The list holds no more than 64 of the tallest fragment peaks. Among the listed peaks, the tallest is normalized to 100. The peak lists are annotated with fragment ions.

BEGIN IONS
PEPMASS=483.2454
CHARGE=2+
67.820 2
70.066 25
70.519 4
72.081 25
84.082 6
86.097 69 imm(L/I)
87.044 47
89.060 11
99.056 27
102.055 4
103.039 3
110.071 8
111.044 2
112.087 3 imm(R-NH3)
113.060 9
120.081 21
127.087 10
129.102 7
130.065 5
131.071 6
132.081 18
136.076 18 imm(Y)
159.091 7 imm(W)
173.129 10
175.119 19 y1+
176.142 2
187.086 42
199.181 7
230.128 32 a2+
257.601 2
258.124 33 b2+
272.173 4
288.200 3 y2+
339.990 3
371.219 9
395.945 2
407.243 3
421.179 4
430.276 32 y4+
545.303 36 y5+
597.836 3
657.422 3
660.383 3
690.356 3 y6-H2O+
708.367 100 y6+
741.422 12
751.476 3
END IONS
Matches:
* AWYDAALR: firm, 99%
Elemental formula: C45H64N12O12; Calculated monoisotopic mass: 964.4767 Da; Error: -0.4 ppm; Backbone bonds with an ion: 5 of 7; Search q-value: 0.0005; Neutral mass: 964.476 Da

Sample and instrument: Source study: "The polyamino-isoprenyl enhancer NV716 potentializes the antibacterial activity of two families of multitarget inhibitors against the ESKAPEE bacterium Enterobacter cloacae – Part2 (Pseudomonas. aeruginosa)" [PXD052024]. This sample is of Pseudomonas aeruginosa BWHPSA046 origin. Conditions of this sample: strain: PAO1; material: total cell lysate; extract: streptavidin enrichment of desthiobiotin-clicked proteins. Protein cleavage by trypsin. What were the spectra measured on? Q Exactive Plus. Peaks come from MaxQuant's processed lists, in which most multiply charged fragments are given as 1+.